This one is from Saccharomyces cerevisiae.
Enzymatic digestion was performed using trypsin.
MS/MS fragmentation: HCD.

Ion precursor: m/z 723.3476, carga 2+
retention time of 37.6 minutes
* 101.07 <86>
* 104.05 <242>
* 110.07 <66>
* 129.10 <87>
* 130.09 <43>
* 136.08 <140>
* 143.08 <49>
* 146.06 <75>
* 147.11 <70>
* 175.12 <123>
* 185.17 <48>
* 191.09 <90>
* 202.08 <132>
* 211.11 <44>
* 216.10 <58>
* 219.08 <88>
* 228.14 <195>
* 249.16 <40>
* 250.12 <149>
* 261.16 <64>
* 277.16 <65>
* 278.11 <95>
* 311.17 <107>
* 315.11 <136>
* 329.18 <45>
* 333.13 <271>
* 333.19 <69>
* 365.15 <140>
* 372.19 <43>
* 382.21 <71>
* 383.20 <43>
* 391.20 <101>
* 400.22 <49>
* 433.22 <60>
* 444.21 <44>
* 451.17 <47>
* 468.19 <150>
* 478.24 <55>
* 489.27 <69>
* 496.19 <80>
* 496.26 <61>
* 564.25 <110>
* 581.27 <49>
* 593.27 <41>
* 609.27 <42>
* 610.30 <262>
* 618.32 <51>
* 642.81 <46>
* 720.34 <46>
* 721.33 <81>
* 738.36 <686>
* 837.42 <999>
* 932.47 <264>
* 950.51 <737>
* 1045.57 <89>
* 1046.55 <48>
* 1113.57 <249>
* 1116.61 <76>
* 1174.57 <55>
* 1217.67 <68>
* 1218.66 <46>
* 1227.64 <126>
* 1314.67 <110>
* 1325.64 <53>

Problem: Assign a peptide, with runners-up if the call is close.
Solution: MSNYLVQNYGTR, confident, 99%

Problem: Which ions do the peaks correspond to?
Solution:
175.12  y1 +R
333.19  y3 +GT
610.30  y5 +NY
738.36  y6 +Q
837.42  y7 +V
950.51  y8 +L
1113.57  y9 +Y
219.08  b2 +MS
333.13  b3 +N
496.19  b4 +Y
609.27  b5 +L
478.24  y4-H2O
593.27  y5-NH3
720.34  y6-H2O
721.33  y6-NH3
315.11  b3-H2O
191.09  a2
468.19  a4
202.08  internal-SN
228.14  internal-VQ
249.16  internal-YL-CO
250.12  internal-NY-CO
277.16  internal-YL
278.11  internal-NY
365.15  internal-SNY
391.20  internal-NYL
101.07  Imm-Q
104.05  Imm-M
136.08  Imm-Y

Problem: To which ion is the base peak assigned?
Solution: The ion at m/z 837.42 is y7, corresponding to the last 7 residues (VQNYGTR), charge 1+.

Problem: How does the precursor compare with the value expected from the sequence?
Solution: We calculate m/z 723.3457, so the error is +2.6 ppm.